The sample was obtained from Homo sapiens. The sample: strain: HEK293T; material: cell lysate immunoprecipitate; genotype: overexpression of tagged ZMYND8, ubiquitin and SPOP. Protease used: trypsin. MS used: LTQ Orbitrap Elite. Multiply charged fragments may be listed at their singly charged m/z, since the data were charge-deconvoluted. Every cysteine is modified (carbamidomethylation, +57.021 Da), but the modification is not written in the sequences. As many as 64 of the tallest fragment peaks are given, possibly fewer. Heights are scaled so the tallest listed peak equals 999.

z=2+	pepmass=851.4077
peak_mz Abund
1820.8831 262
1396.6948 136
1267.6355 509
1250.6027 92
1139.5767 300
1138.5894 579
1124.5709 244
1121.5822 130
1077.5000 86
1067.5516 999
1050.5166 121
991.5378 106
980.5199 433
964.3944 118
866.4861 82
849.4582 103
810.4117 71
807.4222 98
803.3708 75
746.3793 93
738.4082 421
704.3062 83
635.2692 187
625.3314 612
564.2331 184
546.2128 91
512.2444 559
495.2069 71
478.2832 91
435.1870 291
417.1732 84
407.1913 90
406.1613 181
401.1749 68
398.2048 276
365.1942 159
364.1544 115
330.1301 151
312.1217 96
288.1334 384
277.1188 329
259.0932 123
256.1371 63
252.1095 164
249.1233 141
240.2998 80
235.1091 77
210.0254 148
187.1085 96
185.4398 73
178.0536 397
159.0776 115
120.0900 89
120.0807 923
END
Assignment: ASFEEASNQLINHIE [0.99]
Mods: none; Chemical formula: C73H112N20O27; Calculated mass: 1700.8006 Da; Intensity explained: 77%; Bond coverage: 11 of 14; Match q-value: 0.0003; Protein match: X-ray repair cross-complementing protein 5 (XRCC5, P13010); Protein's organism: Homo sapiens; Measured neutral mass: 1700.801 Da; Order taken from the database: A1-S2, H13-E15
Interpreted peaks:
ion	m/z
y9	1067.5516
imm(F)	120.0807
y5	625.3314
y10	1138.5894
y4	512.2444
y11	1267.6355
y8	980.5199
y6	738.4082
b3-H2O	288.1334
internal FE	277.1188
b4	435.1870
y3	398.2048
b6	635.2692
b5	564.2331
internal FEE	406.1613
internal NH	252.1095
internal INH	365.1942
internal EEA	330.1301
internal FE-CO	249.1233
y12	1396.6948
internal EE	259.0932
y9-NH3	1050.5166
b9	964.3944
b2	159.0776
internal SFE	364.1544
y7-NH3	849.4582
internal EEA-H2O	312.1217
y11-NH3	1250.6027
b5-H2O	546.2128
a4	407.1913
b10	1077.5000
b4-H2O	417.1732
y7	866.4861
internal SF	235.1091